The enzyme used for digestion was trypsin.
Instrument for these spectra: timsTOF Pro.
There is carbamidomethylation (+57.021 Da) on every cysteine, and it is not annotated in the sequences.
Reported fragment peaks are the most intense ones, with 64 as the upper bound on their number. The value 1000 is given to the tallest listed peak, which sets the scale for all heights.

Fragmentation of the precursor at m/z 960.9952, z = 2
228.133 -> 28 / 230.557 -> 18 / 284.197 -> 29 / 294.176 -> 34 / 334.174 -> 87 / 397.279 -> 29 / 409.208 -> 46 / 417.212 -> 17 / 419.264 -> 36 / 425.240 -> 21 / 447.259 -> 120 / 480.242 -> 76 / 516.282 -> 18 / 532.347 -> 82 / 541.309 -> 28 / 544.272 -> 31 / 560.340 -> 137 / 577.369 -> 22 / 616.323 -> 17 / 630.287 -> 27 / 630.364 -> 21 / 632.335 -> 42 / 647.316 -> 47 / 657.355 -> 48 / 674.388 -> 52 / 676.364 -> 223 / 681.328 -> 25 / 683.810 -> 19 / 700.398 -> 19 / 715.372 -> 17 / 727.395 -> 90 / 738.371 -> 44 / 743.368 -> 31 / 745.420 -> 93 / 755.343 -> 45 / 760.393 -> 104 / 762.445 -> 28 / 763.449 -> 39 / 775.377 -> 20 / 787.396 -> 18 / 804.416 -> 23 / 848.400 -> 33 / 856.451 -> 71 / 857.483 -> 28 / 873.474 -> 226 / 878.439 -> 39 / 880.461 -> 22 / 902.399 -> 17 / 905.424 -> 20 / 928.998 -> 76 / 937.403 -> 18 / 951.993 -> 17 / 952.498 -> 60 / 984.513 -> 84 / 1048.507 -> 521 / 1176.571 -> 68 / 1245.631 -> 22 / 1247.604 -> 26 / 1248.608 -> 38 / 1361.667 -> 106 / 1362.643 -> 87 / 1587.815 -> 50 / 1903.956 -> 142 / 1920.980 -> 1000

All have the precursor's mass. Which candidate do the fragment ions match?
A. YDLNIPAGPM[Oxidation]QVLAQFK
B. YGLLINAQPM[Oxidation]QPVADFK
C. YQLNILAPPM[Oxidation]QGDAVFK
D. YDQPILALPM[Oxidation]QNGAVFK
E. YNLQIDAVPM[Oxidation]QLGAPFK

B

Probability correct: 99%
Peak labels:
294.176	y2
409.208	y3
480.242	y4
676.364	y6
804.416	y7
1048.507	y9
1176.571	y10
1247.604	y11
1361.667	y12
681.328	y12^2
1587.815	y14
334.174	b3
447.259	b4
560.340	b5
674.388	b6
745.420	b7
873.474	b8
1245.631	b11
787.396	y7-NH3
984.513	y9-CH4SO
657.355	b6-NH3
856.451	b8-NH3
419.264	a4
532.347	a5
928.998	p-CH4SO^2
951.993	p-H2O^2
952.498	p-NH3^2
1920.980	p
228.133	IN internal
284.197	GLL internal
397.279	GLLI internal
1248.608	y11+i